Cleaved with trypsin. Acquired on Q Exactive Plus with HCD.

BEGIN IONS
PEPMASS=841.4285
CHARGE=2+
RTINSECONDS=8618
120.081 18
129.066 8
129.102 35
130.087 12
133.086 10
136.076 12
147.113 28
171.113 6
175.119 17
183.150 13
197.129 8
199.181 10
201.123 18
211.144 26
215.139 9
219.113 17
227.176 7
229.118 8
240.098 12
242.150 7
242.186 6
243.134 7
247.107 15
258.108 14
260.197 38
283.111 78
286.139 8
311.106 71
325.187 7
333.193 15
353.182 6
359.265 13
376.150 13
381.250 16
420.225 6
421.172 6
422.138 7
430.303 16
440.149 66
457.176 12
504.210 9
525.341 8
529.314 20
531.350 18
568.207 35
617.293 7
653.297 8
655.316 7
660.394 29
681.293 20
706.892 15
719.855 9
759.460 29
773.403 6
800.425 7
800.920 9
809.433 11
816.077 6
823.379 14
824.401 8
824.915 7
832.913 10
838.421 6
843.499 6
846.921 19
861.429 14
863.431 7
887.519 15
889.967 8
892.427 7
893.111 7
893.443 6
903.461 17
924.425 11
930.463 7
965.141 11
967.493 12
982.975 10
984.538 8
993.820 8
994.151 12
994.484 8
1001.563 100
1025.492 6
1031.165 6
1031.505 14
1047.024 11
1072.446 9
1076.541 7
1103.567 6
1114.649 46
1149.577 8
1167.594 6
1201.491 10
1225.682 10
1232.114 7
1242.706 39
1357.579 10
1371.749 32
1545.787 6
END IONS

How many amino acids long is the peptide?
It has 14 residues.

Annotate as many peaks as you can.
y1 (147.113), y2 (260.197), y3 (359.265), y4 (430.303), y5 (531.350), y6 (660.394), y7 (759.460), y8 (887.519), y9 (1001.563), y10 (1114.649), y11 (1242.706), y12 (1371.749), b2 (311.106), b3 (440.149), b4 (568.207), b5 (681.293), y1-18 (129.102), y1-17 (130.087), y2-18 (242.186), y9-17 (984.538), y11-17 (1225.682), b2-64 (247.107), b3-64 (376.150), b3-18 (422.138), b4-64 (504.210), b5-64 (617.293), a2 (283.111), a5 (653.297), prec-64^2 (809.433), prec-17^2 (832.913), int. AV (171.113), int. VE-28 (201.123), int. VE (229.118), int. EQ-18 (240.098), int. QI (242.150), int. EQ (258.108), int. YEQ (421.172), imm(Y) (136.076)

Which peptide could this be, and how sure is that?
{"M(ox)YEQINQVETAVLK": 0.99}

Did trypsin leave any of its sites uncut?
Zero missed sites.

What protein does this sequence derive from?
Titin (clone 1.14, B7Z0I8), residues 2144 to 2157.

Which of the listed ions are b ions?
b2, b3, b4 and b5.